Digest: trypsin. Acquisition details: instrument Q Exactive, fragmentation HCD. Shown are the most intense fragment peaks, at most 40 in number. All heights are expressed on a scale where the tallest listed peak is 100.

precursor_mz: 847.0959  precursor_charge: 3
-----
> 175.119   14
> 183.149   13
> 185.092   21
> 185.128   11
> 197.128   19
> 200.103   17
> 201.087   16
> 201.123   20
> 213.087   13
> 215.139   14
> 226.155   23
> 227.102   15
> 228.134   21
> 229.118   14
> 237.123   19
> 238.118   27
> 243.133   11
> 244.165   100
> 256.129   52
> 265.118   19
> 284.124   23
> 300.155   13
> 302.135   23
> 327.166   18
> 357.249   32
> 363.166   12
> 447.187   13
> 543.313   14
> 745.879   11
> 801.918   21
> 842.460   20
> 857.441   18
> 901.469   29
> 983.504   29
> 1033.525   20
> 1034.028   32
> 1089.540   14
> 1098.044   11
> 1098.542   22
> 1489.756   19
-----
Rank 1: ATTAETYAQIEQDFKDALADLPK, fairly confident
Modified residues: none | Calculated mass: 2538.2490 Da | Matched intensity: 77% | Order not shown by the fragments: A1-A4, T6-Y7, A8-Q9, E11-K15, D16-L18, A19-D20, P22-K23
Peak annotations:
-----
> 175.119   14 [?]
> 183.149   13 [?]
> 185.092   21 [?]
> 185.128   11 [AL internal]
> 197.128   19 [?]
> 200.103   17 [AQ internal]
> 201.087   16 [AE internal]
> 201.123   20 [DL-28 internal]
> 213.087   13 [?]
> 215.139   14 [IE-28 internal]
> 226.155   23 [y2-18]
> 227.102   15 [?]
> 228.134   21 [?]
> 229.118   14 [DL internal]
> 237.123   19 [TY-28 internal]
> 238.118   27 [?]
> 243.133   11 [IE internal]
> 244.165   100 [y2]
> 256.129   52 [b3-18]
> 265.118   19 [TY internal]
> 284.124   23 [TAE-18 internal]
> 300.155   13 [DAL internal]
> 302.135   23 [TAE internal]
> 327.166   18 [b4-18]
> 357.249   32 [y3]
> 363.166   12 [YAQ internal]
> 447.187   13 [?]
> 543.313   14 [y5]
> 745.879   11 [?]
> 801.918   21 [y14^2]
> 842.460   20 [y8]
> 857.441   18 [y15-17^2]
> 901.469   29 [y16^2]
> 983.504   29 [?]
> 1033.525   20 [y18^2]
> 1034.028   32 [y18^2 13C]
> 1089.540   14 [y19-17^2]
> 1098.044   11 [y19^2]
> 1098.542   22 [y19^2 13C]
> 1489.756   19 [y13]
-----